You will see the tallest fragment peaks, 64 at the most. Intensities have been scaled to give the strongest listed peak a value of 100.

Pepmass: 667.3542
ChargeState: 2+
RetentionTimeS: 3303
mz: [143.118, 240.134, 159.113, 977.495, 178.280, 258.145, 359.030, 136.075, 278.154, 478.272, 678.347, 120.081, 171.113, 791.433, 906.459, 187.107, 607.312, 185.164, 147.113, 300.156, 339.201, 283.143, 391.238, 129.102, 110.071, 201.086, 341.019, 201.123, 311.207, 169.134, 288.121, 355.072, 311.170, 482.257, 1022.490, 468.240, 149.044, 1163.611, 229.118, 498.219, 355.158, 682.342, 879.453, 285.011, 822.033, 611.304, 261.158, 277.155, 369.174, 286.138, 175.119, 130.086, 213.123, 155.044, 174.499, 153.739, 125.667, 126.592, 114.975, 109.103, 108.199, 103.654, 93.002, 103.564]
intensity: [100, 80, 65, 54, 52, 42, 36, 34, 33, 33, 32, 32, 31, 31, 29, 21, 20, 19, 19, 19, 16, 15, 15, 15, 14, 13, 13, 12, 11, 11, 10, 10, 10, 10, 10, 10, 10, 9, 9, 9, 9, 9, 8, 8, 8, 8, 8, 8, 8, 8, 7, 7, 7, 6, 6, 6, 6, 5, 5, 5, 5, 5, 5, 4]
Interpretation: GLSVADLAESIMK (0.99)
PTMs: none; Calculated monoisotopic mass: 1332.6959 Da; Precursor mass error: -1.5 ppm; Intensity explained: 61%; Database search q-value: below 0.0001; Protein: L-lactate dehydrogenase A chain (LDHA, P00338); Location: 253-265; Organism: Homo sapiens; Termini: one end was not made by the enzyme
Fragment annotation:
m/z 147.113: y1
m/z 278.154: y2
m/z 391.238: y3
m/z 478.272: y4
m/z 607.312: y5
m/z 678.347: y6
m/z 791.433: y7
m/z 906.459: y8
m/z 977.495: y9
m/z 171.113: b2
m/z 258.145: b3
m/z 129.102: y1-H2O
m/z 130.086: y1-NH3
m/z 240.134: b3-H2O
m/z 339.201: b4-H2O
m/z 143.118: a2
m/z 159.113: internal SV-CO
m/z 187.107: internal SV
m/z 201.086: internal AE
m/z 201.123: internal LS
m/z 229.118: internal DL
m/z 286.138: internal VAD
m/z 288.121: internal AES
m/z 300.156: internal ADL

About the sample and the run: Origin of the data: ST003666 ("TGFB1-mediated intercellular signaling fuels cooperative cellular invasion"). organism=Homo sapiens. Sample details: material: conditioned medium; strain: follower subpopulation. The peptides result from digestion with trypsin. MS2 spectra: HCD, acquired on Thermo Orbitrap Fusion Lumos Tribrid.